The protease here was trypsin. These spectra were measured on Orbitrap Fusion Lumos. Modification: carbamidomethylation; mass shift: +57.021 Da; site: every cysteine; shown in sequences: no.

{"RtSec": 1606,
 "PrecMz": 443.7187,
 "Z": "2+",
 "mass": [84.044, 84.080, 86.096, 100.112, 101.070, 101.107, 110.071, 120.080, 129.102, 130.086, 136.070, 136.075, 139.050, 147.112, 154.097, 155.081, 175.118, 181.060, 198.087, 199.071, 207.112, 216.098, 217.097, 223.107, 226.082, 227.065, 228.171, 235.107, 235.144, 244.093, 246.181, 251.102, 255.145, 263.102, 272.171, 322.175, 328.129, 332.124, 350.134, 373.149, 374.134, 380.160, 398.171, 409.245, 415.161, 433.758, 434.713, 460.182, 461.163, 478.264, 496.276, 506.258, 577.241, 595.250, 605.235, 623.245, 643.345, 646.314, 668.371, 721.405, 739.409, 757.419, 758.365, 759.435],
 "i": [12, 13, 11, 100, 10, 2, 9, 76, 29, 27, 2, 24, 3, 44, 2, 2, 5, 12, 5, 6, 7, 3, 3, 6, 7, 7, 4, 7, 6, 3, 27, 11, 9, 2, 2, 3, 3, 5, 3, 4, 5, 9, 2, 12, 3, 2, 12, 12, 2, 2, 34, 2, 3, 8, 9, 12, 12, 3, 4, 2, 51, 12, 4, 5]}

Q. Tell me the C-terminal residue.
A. The residue is lysine (K).

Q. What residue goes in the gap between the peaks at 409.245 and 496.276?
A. That is a gap of 87.031, so it matches serine (S) (residue mass 87.032).

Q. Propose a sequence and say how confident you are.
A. QDFSYVK
Reliability: high, 99%
Other possibilities: none

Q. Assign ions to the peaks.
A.
* 84.04 = imm(Q-NH3)
* 84.08 = imm(K-NH3)
* 101.07 = a1
* 101.11 = imm(K)
* 120.08 = imm(F)
* 129.10 = y1-H2O
* 130.09 = y1-NH3
* 136.08 = imm(Y)
* 147.11 = y1
* 207.11 = internal FS-CO
* 216.10 = a2
* 217.10 = internal FS-H2O
* 223.11 = internal SY-CO
* 226.08 = b2-H2O
* 227.07 = b2-NH3
* 228.17 = y2-H2O
* 235.11 = internal FS
* 244.09 = b2
* 246.18 = y2
* 251.10 = internal SY
* 263.10 = internal DF
* 322.18 = y5^2+
* 332.12 = internal DFS-H2O
* 350.13 = internal DFS
* 373.15 = b3-H2O
* 374.13 = b3-NH3
* 380.16 = internal FSY-H2O
* 398.17 = internal FSY
* 409.25 = y3
* 434.71 = prec-H2O^2+
* 460.18 = b4-H2O
* 461.16 = b4-NH3
* 478.26 = y4-H2O
* 496.28 = y4
* 623.25 = b5-H2O
* 643.35 = y5
* 758.37 = y6

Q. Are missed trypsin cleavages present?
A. No missed cleavages.

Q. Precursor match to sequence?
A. Taking 443.7189 as the calculated m/z, the error equals -0.4 ppm.